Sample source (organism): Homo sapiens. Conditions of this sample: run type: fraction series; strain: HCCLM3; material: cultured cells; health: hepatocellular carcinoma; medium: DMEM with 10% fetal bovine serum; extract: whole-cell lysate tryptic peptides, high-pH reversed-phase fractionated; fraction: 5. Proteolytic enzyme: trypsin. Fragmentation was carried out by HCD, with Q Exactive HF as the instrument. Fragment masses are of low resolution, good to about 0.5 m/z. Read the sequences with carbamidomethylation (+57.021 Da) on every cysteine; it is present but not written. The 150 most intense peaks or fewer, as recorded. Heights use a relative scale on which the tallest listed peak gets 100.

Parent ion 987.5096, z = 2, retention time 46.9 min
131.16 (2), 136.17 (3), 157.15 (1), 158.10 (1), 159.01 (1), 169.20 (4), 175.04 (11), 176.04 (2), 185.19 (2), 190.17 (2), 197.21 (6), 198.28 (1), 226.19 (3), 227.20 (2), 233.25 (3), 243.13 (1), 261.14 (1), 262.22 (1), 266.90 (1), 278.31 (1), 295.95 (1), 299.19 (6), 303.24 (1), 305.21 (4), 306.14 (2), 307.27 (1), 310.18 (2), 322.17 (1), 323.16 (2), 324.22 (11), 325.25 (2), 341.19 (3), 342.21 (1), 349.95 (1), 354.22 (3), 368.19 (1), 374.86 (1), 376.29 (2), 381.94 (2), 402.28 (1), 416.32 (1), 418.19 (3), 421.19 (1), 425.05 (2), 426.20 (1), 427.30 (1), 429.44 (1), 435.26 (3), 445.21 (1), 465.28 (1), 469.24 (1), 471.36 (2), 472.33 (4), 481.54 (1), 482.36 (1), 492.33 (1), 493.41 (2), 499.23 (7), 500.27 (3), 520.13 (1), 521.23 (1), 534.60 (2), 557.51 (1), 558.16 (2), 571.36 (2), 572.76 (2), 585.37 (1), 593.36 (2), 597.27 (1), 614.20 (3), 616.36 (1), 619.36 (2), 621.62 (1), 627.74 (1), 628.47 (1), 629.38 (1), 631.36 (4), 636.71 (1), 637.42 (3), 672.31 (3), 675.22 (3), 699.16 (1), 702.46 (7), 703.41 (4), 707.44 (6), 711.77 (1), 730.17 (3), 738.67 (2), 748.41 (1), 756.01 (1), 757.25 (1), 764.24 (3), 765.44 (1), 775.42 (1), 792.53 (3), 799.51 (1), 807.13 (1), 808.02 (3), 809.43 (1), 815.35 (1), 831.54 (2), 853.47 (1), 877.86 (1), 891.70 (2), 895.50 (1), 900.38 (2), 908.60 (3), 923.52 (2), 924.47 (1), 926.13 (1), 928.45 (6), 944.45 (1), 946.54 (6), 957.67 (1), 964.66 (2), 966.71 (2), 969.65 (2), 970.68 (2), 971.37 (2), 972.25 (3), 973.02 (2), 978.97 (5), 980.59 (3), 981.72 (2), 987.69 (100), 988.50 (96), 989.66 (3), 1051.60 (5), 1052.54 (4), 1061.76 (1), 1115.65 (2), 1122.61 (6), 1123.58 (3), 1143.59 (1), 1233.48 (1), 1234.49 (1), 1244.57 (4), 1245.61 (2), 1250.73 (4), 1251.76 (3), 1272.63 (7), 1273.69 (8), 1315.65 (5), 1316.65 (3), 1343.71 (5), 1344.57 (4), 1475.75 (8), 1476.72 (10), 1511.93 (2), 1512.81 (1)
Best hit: SAPSRPQQAGYEAPVLFR 0.99
Monoisotopic mass: 1973.0119 Da; Precursor error: -3.7 ppm; Intensity explained: 23%; Cleavages seen: 12 of 17; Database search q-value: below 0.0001; Order not fixed by the main ion series: S1-A2, P3-R5, P6-Q7, P14-V15
Fragment annotation: 131.16 a2, 136.17 immonium Y, 157.15 y1-H2O, 158.10 y1-NH3, 175.04 y1, 305.21 y2-NH3, 322.17 y2, 435.26 y3, 499.23 b5, 500.27 b5 13C, 631.36 y5, 672.31 b13++, 702.46 y6, 703.41 y6 13C, 707.44 b7-NH3, 831.54 y7, 908.60 y16++, 923.52 b9, 924.47 b9 13C, 980.59 b10, 981.72 b10 13C, 1051.60 y9, 1052.54 y9 13C, 1122.61 y10, 1123.58 y10 13C, 1143.59 b11, 1250.73 y11, 1251.76 y11 13C, 1272.63 b12, 1343.71 b13, 1344.57 b13 13C, 1475.75 y13